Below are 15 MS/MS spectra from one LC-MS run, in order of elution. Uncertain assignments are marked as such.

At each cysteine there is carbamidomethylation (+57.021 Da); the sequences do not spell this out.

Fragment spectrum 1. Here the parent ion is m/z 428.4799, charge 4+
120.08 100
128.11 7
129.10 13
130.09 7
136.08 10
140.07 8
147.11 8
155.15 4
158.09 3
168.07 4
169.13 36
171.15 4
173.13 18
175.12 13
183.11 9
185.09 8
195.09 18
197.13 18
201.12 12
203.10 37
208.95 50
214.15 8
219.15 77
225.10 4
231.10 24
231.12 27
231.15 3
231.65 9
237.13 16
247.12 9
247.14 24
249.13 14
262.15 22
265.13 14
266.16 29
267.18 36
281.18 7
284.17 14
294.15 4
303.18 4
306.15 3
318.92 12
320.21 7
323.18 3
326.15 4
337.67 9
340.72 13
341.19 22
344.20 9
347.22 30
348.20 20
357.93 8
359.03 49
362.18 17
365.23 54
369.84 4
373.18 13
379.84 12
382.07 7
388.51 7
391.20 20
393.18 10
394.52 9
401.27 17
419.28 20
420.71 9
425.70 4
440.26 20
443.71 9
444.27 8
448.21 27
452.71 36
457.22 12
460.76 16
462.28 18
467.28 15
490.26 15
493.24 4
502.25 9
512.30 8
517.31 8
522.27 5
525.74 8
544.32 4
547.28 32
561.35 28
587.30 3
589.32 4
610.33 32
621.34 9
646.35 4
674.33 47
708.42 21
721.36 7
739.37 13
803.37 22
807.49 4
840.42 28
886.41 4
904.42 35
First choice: KHVPVFVTESM(ox)VGHK (0.99)
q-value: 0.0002
Protein's organism: Mycobacterium tuberculosis
Annotation: imm(F) = 120.08; b3+ = 365.23; y6+ = 674.33; y8++ = 452.71; y8+ = 904.42; y6-CH4SO+ = 610.33; b3-H2O+ = 347.22; b2+ = 266.16; y8-CH4SO+ = 840.42; b5+ = 561.35; y3+ = 341.19; y7+ = 803.37; y5-CH4SO++ = 262.15; b6+ = 708.42; y4+ = 440.26; b3-NH3+ = 348.20; b4+ = 462.28; y2+ = 284.17; b2-NH3+ = 249.13; y1-H2O+ = 129.10; y7-CH4SO+ = 739.37; y7-H2O++ = 393.18; y8-H2O++ = 443.71; internal PVF = 344.20; y6++ = 337.67; y9++ = 502.25; y8-CH4SO++ = 420.71; b4++ = 231.65; b4-H2O+ = 444.27; y1+ = 147.11; b5++ = 281.18; y1-NH3+ = 130.09; b14+++ = 522.27; b7+ = 807.49; y5++ = 294.15; y8-H2O+ = 886.41; b5-NH3+ = 544.32; y9-H2O++ = 493.24; y3-H2O+ = 323.18; y5+ = 587.30

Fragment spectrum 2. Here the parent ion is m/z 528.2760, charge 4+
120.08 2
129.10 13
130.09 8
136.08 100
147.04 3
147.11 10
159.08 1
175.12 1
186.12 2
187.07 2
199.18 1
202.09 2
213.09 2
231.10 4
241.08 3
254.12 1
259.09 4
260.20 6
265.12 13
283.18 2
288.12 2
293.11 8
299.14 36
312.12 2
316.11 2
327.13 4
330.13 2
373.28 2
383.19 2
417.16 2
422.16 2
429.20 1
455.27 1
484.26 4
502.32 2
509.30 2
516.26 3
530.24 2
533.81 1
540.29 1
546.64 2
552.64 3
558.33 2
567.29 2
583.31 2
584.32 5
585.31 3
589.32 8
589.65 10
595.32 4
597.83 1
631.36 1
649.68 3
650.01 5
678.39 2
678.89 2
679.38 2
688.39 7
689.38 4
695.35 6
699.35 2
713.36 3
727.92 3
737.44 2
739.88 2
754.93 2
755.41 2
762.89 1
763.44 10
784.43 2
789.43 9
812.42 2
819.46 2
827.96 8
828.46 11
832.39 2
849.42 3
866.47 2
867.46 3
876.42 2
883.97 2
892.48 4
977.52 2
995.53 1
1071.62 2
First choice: YYEEAVRQPGKTGEELLK (0.99)
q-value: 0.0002
Protein's organism: Mycobacterium tuberculosis
Annotation: imm(Y) = 136.08; a2+ = 299.14; internal YE-CO = 265.12; y1-H2O+ = 129.10; y15++ isotope = 828.46; y14++ = 763.44; y1+ = 147.11; y7+ = 789.43; y15++ = 827.96; y1-NH3+ = 130.09; internal YE = 293.11; y6+ = 688.39; y2+ = 260.20; y17+++ isotope = 650.01; internal EE-CO = 231.10; y16+++ = 595.32; y16++ = 892.48; b2+ = 327.13; internal EE = 259.09; y6+ isotope = 689.38; y13++ = 727.92; internal EE-H2O = 241.08; y17+++ = 649.68; y12++ isotope = 678.89; y16-NH3++ = 883.97; internal TGEE = 417.16; y14-NH3++ = 754.93; y3+ = 373.28; y14+++ = 509.30; y4+ = 502.32; internal GE = 187.07; internal TGE = 288.12; internal GEE = 316.11; internal YEE = 422.16; internal EEA-H2O = 312.12; y12++ = 678.39; internal GK = 186.12; internal PGK = 283.18; internal EEA = 330.13; internal TG = 159.08; internal AVRQ = 455.27; internal EEAV = 429.20; y5+ = 631.36

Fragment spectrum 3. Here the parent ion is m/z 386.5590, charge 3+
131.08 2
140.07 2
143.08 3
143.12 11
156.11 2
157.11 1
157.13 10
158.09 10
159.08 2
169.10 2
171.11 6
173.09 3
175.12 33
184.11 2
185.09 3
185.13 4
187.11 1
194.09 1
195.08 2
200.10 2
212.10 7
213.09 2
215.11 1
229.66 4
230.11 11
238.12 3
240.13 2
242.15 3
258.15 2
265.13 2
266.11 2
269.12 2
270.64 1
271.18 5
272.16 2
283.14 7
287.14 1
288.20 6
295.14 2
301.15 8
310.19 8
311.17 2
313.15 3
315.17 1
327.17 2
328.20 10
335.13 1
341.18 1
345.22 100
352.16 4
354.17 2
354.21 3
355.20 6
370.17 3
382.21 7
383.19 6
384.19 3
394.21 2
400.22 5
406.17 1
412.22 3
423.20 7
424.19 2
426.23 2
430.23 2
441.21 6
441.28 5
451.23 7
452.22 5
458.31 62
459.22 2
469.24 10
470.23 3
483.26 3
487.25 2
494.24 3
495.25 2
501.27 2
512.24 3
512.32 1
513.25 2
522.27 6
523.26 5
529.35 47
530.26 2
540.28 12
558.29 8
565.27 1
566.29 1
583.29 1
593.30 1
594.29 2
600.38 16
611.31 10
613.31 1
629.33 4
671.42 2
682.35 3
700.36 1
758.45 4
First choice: QTAVSAAALGLR (0.99)
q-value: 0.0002
Protein's organism: Mycobacterium tuberculosis
Annotation: y3+ = 345.22; y4+ = 458.31; y5+ = 529.35; y1+ = 175.12; y6+ = 600.38; b6-H2O+ = 540.28; b2+ = 230.11; internal AV-CO = 143.12; y1-NH3+ = 158.09; internal AL-CO = 157.13; b7-H2O+ = 611.31; b5-H2O+ = 469.24; y3-NH3+ = 328.20; y10+++ = 310.19; b3+ = 301.15; b6+ = 558.29; b2-H2O+ = 212.10; b3-H2O+ = 283.14; b4-H2O+ = 382.21; y2+ = 288.20; internal AV = 171.11; b4-NH3+ = 383.19; b4+ = 400.22; y4-NH3+ = 441.28; y2-NH3+ = 271.18; y4++ = 229.66; internal AL = 185.13; y8+ = 758.45; b7+ = 629.33; internal TA = 173.09; internal AA = 143.08; internal ALG = 242.15; b8-H2O+ = 682.35; b4-NH3+ isotope = 384.19; internal AVS-H2O = 240.13; y7+ = 671.42; internal SA = 159.08; b2-NH3+ = 213.09; internal TAV = 272.16; internal SA-CO = 131.08; internal VS-H2O = 169.10; b5+ = 487.25; internal AVS = 258.15; internal VS = 187.11; y5-NH3+ = 512.32; y1-H2O+ = 157.11; b8+ = 700.36

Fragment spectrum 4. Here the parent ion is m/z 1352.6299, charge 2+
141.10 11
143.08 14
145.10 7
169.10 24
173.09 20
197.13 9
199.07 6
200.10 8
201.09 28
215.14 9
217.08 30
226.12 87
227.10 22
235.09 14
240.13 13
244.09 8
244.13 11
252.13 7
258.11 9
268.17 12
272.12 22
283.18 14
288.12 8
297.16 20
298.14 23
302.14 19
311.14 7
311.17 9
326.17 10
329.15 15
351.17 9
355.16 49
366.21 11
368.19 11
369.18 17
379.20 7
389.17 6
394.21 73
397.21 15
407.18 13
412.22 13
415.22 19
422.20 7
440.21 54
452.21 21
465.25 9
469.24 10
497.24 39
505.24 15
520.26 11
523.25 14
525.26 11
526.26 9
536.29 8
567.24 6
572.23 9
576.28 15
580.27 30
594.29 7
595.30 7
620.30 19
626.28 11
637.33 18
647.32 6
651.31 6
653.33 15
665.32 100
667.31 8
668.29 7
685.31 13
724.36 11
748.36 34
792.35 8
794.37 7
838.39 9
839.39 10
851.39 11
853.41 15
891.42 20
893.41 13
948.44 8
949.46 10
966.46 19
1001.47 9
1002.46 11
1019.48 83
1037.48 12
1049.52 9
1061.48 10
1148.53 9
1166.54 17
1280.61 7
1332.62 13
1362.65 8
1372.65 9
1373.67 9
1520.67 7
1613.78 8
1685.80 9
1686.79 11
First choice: AAEPAPQPEQPDTPALGGEQAELTAES (0.90)
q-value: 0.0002
Protein's organism: Mycobacterium tuberculosis
Annotation: b7+ = 665.32; b10+ = 1019.48; internal PAPQ = 394.21; b5+ = 440.21; internal QPE = 355.16; internal PQPEQ = 580.27; y2-H2O+ = 217.08; internal AEP = 298.14; b3+ = 272.12; internal PQPE = 452.21; internal APQ = 297.16; b9+ = 891.42; internal TAE = 302.14; internal PAPQPE = 620.30; internal AELT = 415.22; a7+ = 637.33; b4+ = 369.18; internal EQA = 329.15; b2+ = 143.08; y2+ = 235.09; a5+ = 412.22; y4+ = 407.18; internal PALGGE = 525.26; a3+ = 244.13; y5+ = 520.26; b10-NH3+ = 1002.46; y17+ isotope = 1686.79; y14+ isotope = 1373.67; b4-H2O+ = 351.17; y14+ = 1372.65; b10-H2O+ = 1001.47; y17+ = 1685.80; internal GGE = 244.09; b16+ = 1613.78; y3-H2O+ = 288.12; internal PEQPDT = 668.29; b5-H2O+ = 422.20; internal PDTPAL = 595.30; internal EQA-H2O = 311.14; y4-H2O+ = 389.17; b7-H2O+ = 647.32; internal PEQPD = 567.24

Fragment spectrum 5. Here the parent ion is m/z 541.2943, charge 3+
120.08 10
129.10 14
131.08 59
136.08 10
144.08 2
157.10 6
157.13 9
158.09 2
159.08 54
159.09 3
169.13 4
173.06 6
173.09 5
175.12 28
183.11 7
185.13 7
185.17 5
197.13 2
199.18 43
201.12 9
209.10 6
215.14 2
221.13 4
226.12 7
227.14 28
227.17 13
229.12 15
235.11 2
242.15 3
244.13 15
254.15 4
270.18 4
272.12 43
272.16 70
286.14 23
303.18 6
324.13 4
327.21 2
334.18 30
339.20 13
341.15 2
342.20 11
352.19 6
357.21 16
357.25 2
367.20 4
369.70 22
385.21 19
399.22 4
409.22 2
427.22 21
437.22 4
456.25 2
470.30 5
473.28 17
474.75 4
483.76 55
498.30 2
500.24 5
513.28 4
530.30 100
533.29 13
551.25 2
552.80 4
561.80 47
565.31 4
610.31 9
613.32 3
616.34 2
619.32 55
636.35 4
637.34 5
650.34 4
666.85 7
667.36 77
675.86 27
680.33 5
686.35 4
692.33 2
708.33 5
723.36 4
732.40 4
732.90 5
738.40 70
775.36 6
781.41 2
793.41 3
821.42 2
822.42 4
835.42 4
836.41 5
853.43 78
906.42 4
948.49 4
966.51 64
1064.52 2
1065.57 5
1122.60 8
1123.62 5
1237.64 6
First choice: SALLDGVLDAHGGLQR (0.99)
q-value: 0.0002
Annotation: y5+ = 530.30; y8+ = 853.43; y6+ = 667.36; y7+ = 738.40; b3+ = 272.16; y9+ = 966.51; a2+ = 131.08; y9++ = 483.76; y12++ = 619.32; b2+ = 159.08; y11++ = 561.80; internal LL-CO = 199.18; internal DGV = 272.12; y6++ = 334.18; y1+ = 175.12; y13++ = 675.86; internal LDG = 286.14; y7++ = 369.70; y8++ = 427.22; internal LDGV = 385.21; y4+ = 473.28; internal LD = 229.12; internal GV-CO = 129.10; y10++ = 533.29; internal LL = 227.17; internal LLD = 342.20; internal AL-CO = 157.13; y12-H2O++ = 610.31; internal LD-CO = 201.12; y11+ = 1122.60; internal AL = 185.13; y13-H2O++ = 666.85; internal GV = 157.10; internal DG = 173.06; internal AH = 209.10; y2+ = 303.18; y14++ isotope = 732.90; y11+ isotope = 1123.62; y8-NH3+ = 836.41; y10+ = 1065.57; internal GVL = 270.18; y11-H2O++ = 552.80; b3-H2O+ = 254.15; y14++ = 732.40; y6-NH3+ = 650.34; y8-H2O+ = 835.42; y9-H2O++ = 474.75; internal LLDG = 399.22; y5-NH3+ = 513.28; internal LDAH = 437.22; y9-H2O+ = 948.49; internal DAH = 324.13; internal LQ = 242.15; y1-NH3+ = 158.09

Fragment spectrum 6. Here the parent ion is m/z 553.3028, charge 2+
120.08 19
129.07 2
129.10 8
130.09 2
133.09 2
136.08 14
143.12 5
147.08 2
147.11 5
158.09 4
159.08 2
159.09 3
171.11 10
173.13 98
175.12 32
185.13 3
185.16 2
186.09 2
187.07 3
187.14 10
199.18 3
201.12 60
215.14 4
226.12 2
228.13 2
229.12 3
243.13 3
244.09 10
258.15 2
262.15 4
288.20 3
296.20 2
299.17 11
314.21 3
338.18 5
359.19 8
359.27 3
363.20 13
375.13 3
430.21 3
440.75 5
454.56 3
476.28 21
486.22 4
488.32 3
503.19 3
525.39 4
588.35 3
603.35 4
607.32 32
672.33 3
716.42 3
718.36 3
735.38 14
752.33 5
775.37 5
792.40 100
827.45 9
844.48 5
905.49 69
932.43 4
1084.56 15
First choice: SLLGQMLTSR (0.90)
Annotation: y7+ = 792.40; a2+ = 173.13; y8+ = 905.49; b2+ = 201.12; y1+ = 175.12; y5+ = 607.32; y4+ = 476.28; y6+ = 735.38; y3+ = 363.20; internal LGQ = 299.17; internal LG = 171.11; internal LT-CO = 187.14; y6-H2O++ = 359.19; internal LG-CO = 143.12; y7-NH3+ = 775.37; y2+ = 262.15; y1-NH3+ = 158.09; internal LT = 215.14; y6-NH3+ = 718.36; b3+ = 314.21; internal LGQM = 430.21; b3-H2O+ = 296.20; internal GQ = 186.09

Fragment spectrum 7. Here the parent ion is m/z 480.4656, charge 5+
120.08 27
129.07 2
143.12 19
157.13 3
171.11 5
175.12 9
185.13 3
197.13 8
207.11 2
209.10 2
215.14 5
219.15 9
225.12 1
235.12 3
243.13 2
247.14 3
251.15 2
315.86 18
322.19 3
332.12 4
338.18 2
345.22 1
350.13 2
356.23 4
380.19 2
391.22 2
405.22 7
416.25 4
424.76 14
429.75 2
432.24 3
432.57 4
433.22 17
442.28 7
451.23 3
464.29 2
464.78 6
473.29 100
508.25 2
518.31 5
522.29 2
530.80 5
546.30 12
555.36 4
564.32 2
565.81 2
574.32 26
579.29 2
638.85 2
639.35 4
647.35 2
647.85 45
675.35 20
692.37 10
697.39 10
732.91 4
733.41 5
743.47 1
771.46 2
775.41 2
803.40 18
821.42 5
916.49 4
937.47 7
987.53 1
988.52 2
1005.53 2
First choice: ELAHLEQLAVFSDPHRLPGIR (0.99)
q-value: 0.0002
Annotation: y8++ = 473.29; y11++ = 647.85; imm(F) = 120.08; y10++ = 574.32; b6-H2O+ = 675.35; internal AV-CO = 143.12; b7-H2O+ = 803.40; y8+++ = 315.86; b4-H2O+ = 433.22; y7++ = 424.76; b5-H2O+ = 546.30; y12++ = 697.39; internal VF-CO = 219.15; y1+ = 175.12; y4+ = 442.28; y8-NH3++ = 464.78; b7+ = 821.42; internal AV = 171.11; y13++ isotope = 733.41; a2+ = 215.14; y9++ = 530.80; y11+++ isotope = 432.57; y13++ = 732.91; y5+ = 555.36; internal FSD-H2O = 332.12; y7-NH3++ = 416.25; b8-H2O+ = 916.49; y11-NH3++ = 639.35; y6++ = 356.23; y11+++ = 432.24; internal LA = 185.13; internal LA-CO = 157.13; b4+ = 451.23; internal LAH = 322.19; internal VF = 247.14; internal PH = 235.12; y11-H2O++ = 638.85; internal AH = 209.10; internal FSD = 350.13; internal HL = 251.15; b9+ = 1005.53; internal HLEQ = 508.25; b6-H2O++ = 338.18; internal HLE = 380.19; b5+ = 564.32; internal PHR = 391.22; y9-NH3++ = 522.29; b2+ = 243.13; b2-H2O+ = 225.12; y3+ = 345.22; b9-H2O+ = 987.53

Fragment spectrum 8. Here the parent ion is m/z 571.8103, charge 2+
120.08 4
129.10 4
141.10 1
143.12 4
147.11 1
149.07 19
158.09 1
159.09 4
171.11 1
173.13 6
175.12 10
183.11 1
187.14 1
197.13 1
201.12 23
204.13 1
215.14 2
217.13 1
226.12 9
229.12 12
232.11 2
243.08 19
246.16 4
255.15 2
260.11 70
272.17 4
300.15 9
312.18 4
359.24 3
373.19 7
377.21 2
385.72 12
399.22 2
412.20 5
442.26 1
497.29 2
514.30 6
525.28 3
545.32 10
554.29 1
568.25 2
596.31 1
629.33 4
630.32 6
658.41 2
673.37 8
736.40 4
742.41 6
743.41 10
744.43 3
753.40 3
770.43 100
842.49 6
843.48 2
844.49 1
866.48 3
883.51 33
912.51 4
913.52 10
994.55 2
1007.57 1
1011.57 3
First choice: MQLPQWLAR (0.99)
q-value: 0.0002
Annotation: y6+ = 770.43; b2+ = 260.11; y7+ = 883.51; b2-NH3+ = 243.08; y6++ = 385.72; y1+ = 175.12; y4+ = 545.32; internal PQ = 226.12; y5+ = 673.37; b3+ = 373.19; internal PQW = 412.20; imm(W) = 159.09; y2+ = 246.16; y3+ = 359.24; y8+ = 1011.57; y6-NH3+ = 753.40; internal LPQW = 525.28; y7-NH3+ = 866.48; a2+ = 232.11; y8-NH3+ = 994.55; y6-NH3++ = 377.21; y1-NH3+ = 158.09; internal PQWLA = 596.31; y7++ = 442.26

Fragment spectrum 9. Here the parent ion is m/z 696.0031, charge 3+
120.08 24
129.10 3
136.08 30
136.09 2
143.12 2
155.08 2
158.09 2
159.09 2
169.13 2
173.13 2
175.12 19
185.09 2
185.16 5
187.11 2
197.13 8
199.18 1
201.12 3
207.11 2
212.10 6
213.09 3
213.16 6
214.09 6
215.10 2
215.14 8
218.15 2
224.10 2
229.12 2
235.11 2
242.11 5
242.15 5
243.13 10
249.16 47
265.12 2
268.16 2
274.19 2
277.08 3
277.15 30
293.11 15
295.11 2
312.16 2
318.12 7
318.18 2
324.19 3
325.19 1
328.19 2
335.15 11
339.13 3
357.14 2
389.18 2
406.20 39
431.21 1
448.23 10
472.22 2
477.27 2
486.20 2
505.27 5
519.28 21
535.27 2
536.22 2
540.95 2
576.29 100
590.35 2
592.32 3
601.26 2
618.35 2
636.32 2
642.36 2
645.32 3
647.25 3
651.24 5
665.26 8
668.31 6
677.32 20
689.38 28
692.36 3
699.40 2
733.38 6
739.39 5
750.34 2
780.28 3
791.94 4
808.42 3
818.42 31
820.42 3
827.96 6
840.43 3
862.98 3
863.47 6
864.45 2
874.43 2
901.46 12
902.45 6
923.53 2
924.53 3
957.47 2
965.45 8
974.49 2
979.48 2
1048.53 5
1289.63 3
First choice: IYELVDPGSFM(ox)EIGALCR (0.99)
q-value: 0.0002
Protein's organism: Mycobacterium tuberculosis
Annotation: y5+ = 576.29; a2+ = 249.16; b3+ = 406.20; y7+ = 818.42; imm(Y) = 136.08; b2+ = 277.15; y6+ = 689.38; imm(F) = 120.08; b4+ = 519.28; y12++ = 677.32; y1+ = 175.12; internal YE = 293.11; y8-CH4SO+ = 901.46; y2+ = 335.15; y3+ = 448.23; internal EL = 243.13; internal EL-CO = 215.14; internal PGSFM(ox)E = 665.26; y8+ = 965.45; y2-NH3+ = 318.12; y8-CH4SO+ isotope = 902.45; y12-H2O++ = 668.31; internal LV = 213.16; b6+ = 733.38; internal IGA = 242.15; internal LV-CO = 185.16; y9-CH4SO+ = 1048.53; internal PGS = 242.11; internal YELV = 505.27; internal M(ox)E = 277.08; internal DP = 213.09; y12-CH4SO+ = 1289.63; y12-CH4SO++ = 645.32; internal PGSFM(ox) = 536.22; internal LVD = 328.19; internal VD = 215.10; b9+ = 974.49; internal PG = 155.08; internal VD-CO = 187.11; internal DP-CO = 185.09; y1-NH3+ = 158.09; internal PGS-H2O = 224.10; internal FM(ox) = 295.11; internal DPGS = 357.14; internal YE-CO = 265.12; internal VDP = 312.16; b5+ = 618.35; a5+ = 590.35; internal SF-CO = 207.11; internal PGSF = 389.18; internal SF = 235.11; y3-NH3+ = 431.21

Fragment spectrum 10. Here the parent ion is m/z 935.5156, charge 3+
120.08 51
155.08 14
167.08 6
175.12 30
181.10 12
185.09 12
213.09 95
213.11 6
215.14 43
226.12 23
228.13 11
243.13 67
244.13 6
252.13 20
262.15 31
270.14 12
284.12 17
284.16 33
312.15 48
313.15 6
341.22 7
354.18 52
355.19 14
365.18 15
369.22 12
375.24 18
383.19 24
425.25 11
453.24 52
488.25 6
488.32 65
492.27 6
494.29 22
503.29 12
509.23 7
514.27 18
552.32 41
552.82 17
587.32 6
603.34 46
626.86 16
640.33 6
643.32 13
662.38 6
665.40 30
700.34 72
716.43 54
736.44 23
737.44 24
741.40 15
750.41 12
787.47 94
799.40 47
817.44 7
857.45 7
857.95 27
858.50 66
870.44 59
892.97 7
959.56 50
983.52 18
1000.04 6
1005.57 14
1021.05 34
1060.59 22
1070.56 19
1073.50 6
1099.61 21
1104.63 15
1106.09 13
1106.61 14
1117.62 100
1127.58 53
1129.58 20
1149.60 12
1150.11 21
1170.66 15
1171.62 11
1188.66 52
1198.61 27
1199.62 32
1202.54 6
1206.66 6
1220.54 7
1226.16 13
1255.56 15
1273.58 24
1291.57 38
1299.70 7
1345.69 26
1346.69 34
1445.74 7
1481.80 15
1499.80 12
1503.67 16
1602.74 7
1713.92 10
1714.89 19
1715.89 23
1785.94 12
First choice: ELLPGAQVVIAPTAVFAGSLAVGETTHR (0.99)
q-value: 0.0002
Protein's organism: Mycobacterium tuberculosis
Annotation: y6+ = 700.34; b2+ = 243.13; y8+ = 870.44; y11+ = 1127.58; internal PGAQ = 354.18; internal PGAQV = 453.24; imm(F) = 120.08; y7+ = 799.40; a2+ = 215.14; internal PGAQVV = 552.32; y13+ isotope = 1346.69; y12+ isotope = 1199.62; y1+ = 175.12; y12+ = 1198.61; y13+ = 1345.69; internal PGA = 226.12; internal APT-H2O = 252.13; y10+ = 1070.56; y9+ = 983.52; y4+ = 514.27; y5+ = 643.32; internal APT = 270.14; internal PTAV = 369.22; internal AVG = 228.13; y17++ = 857.45; y18++ = 892.97; internal LAVG = 341.22; b2+ isotope = 244.13; internal PTAVFA = 587.32; y5-H2O++ = 313.15; y9++ = 492.27

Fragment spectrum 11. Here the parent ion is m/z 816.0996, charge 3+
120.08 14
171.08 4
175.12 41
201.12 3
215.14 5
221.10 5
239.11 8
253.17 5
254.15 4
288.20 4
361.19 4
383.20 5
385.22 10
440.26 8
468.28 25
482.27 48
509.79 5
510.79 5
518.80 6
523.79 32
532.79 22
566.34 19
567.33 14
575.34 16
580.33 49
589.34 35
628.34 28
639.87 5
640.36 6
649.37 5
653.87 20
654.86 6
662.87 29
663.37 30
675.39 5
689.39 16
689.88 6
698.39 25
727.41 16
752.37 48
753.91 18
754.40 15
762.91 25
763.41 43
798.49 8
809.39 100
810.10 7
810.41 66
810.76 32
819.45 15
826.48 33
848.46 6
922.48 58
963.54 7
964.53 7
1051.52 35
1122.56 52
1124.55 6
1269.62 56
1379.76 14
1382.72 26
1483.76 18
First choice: LRDKDVVHTLFAEIGPFFADR (0.99)
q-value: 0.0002
Protein's organism: Mycobacterium tuberculosis
Annotation: y7+ = 809.39; y7+ isotope = 810.41; y8+ = 922.48; y11+ = 1269.62; y10+ = 1122.56; b10-H2O++ = 580.33; b8++ = 482.27; y6+ = 752.37; b13++ isotope = 763.41; y1+ = 175.12; y9+ = 1051.52; b10++ = 589.34; b7+ = 826.48; b9-H2O++ = 523.79; b11++ isotope = 663.37; b11++ = 662.87; b5+ = 628.34; y12+ = 1382.72; b12++ = 698.39; b13++ = 762.91; b9++ = 532.79; b11-H2O++ = 653.87; y13+ = 1483.76; b13-H2O++ = 753.91; b6+ = 727.41; b12-H2O++ = 689.39; b14++ = 819.45; b13-NH3++ = 754.40; imm(F) = 120.08; b3+ = 385.22; internal HT = 239.11; a7+ = 798.49; b8+ = 963.54; b8+ isotope = 964.53; parent-H2O+++ = 810.10; b12-NH3++ = 689.88; internal TL = 215.14; internal HT-H2O = 221.10; b2-NH3+ = 253.17; y3+ = 361.19

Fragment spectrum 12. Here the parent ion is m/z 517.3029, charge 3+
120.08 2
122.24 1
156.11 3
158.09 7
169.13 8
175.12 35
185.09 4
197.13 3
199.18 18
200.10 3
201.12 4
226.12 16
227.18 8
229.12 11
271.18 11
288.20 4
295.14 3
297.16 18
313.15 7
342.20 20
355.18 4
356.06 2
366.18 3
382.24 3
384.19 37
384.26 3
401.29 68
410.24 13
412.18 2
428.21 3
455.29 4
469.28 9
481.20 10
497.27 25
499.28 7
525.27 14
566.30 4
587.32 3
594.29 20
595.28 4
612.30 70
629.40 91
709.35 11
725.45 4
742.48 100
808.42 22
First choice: SPQAIDPVLLDLLR (0.99)
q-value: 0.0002
Protein's organism: Mycobacterium tuberculosis
Annotation: y6+ = 742.48; y5+ = 629.40; b6+ = 612.30; y3+ = 401.29; b4+ = 384.19; y1+ = 175.12; b5+ = 497.27; b8+ = 808.42; internal LLD = 342.20; b6-H2O+ = 594.29; internal LL-CO = 199.18; internal PQA = 297.16; internal PQ = 226.12; internal PQAID = 525.27; internal PQAI = 410.24; b7+ = 709.35; internal ID = 229.12; y2-NH3+ = 271.18; a5+ = 469.28; internal PV-CO = 169.13; internal LL = 227.18; b3+ = 313.15; y4-NH3+ = 499.28; y1-NH3+ = 158.09; internal ID-CO = 201.12; internal LLDL = 455.29; y2+ = 288.20; b2+ = 185.09; b6-H2O+ isotope = 595.28; y6-NH3+ = 725.45; b3-H2O+ = 295.14; b4-H2O+ = 366.18; internal QAID = 428.21; y3-NH3+ = 384.26; internal PV = 197.13; internal QA = 200.10

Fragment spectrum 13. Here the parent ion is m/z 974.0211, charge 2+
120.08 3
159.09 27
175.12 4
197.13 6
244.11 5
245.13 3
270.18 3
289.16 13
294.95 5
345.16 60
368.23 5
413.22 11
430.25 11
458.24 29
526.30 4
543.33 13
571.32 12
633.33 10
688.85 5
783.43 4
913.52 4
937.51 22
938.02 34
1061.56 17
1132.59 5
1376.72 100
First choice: TGWLLPFASELVTSAQAR (0.90)
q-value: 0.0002
Annotation: y13+ = 1376.72; b3+ = 345.16; b4+ = 458.24; imm(W) = 159.09; y10+ = 1061.56; a5+ = 543.33; b5+ = 571.32; a4+ = 430.25; y6+ = 633.33; y11+ = 1132.59; y13++ = 688.85; internal GW = 244.11; y1+ = 175.12; internal PF = 245.13; imm(F) = 120.08

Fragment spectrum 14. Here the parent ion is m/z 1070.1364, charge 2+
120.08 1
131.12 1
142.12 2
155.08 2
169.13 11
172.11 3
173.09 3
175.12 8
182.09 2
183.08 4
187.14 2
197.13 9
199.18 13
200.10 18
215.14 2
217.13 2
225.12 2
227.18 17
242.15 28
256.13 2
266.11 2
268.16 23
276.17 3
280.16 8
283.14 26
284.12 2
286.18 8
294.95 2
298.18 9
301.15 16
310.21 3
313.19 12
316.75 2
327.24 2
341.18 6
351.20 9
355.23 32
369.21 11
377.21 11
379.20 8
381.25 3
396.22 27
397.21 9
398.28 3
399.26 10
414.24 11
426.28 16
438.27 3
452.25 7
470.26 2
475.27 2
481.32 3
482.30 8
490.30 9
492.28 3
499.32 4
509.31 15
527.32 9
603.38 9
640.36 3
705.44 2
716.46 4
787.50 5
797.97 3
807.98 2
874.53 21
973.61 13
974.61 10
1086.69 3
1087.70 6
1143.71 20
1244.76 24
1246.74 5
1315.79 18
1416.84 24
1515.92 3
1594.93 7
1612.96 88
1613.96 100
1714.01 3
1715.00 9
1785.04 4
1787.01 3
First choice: ILQATPVTATGLVSALLLTTR (0.99)
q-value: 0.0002
Protein's organism: Mycobacterium tuberculosis
Annotation: y16+ isotope = 1613.96; y16+ = 1612.96; b3+ = 355.23; internal LQ = 242.15; internal QAT-H2O = 283.14; y14+ = 1416.84; y12+ = 1244.76; y8+ = 874.53; y11+ = 1143.71; internal QA = 200.10; y13+ = 1315.79; b2+ = 227.18; internal QAT = 301.15; b5-H2O+ = 509.31; a2+ = 199.18; internal LQA = 313.19; internal ATPV = 369.21; internal PV-CO = 169.13; y3+ = 377.21; internal LQAT = 414.24; b5+ = 527.32; y5+ = 603.38; internal TPV = 298.18; internal PV = 197.13; y4+ = 490.30; internal TPV-H2O = 280.16; y1+ = 175.12; y7+ = 787.50; a5+ = 499.32; y6+ = 716.46; y18+ = 1785.04; y15+ = 1515.92; internal QA-CO = 172.11; y10+ = 1086.69; internal AT = 173.09; y2+ = 276.17; y16-H2O++ = 797.97; y17+ = 1714.01; internal PVTAT = 470.26; internal AT-H2O = 155.08; a3+ = 327.24; internal LT-CO = 187.14; internal LT = 215.14

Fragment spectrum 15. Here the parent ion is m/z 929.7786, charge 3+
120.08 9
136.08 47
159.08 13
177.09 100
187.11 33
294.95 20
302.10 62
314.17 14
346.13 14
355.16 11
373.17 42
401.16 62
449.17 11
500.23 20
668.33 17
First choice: ADDVVFSVEALNAYIAANTTTSEEVSA (0.60); else another sequence or form (0.40)
Annotation: y2+ = 177.09; b4+ = 401.16; b3+ = 302.10; imm(Y) = 136.08; a4+ = 373.17; internal SV = 187.11; b5+ = 500.23; internal DVV = 314.17; internal SEE = 346.13; a2+ = 159.08; imm(F) = 120.08

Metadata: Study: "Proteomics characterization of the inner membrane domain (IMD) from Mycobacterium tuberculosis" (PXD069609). Sampled organism(s): Mycobacterium tuberculosis TBR27. Sample details: material: inner membrane domain fraction; medium: Middlebrook 7H9 with OADC. The proteins were cleaved with trypsin. Mass spectrometer: Q Exactive.